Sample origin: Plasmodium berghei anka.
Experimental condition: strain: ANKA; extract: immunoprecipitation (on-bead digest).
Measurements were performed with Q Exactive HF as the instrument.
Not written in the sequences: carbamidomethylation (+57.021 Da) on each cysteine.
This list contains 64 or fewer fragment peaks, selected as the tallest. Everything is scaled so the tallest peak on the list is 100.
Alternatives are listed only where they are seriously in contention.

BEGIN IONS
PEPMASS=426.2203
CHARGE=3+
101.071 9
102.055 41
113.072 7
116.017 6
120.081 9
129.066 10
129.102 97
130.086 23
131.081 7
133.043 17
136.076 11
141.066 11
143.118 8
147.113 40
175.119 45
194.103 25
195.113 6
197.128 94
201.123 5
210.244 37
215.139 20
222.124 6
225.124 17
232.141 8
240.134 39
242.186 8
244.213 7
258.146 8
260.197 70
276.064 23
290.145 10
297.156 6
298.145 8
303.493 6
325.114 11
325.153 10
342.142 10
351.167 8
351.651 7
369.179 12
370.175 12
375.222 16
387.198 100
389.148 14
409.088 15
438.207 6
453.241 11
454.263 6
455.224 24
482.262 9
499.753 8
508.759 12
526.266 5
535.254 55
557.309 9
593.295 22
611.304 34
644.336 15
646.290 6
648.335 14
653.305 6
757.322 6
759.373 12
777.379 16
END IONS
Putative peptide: ELEKEICDLK
Reliability: high, 99%
Chemical formula: C54H93N13O20S; Calculated monoisotopic mass: 1275.6381 Da; Intensity explained: 43%; Measured neutral mass: 1275.639 Da; Order not shown by the fragments: E1-E3
Fragment ions:
129.102 → y1-H2O
260.197 → y2
535.254 → y4
102.055 → a1
147.113 → y1
611.304 → b5-H2O
130.086 → y1-NH3
215.139 → a2
133.043 → immonium C(cam)
225.124 → b2-H2O
375.222 → y3
777.379 → y6
648.335 → y5
389.148 → internal ICD
759.373 → y6-H2O
508.759 → y8-H2O^2+
453.241 → y7^2+
482.262 → b4-H2O
242.186 → y2-H2O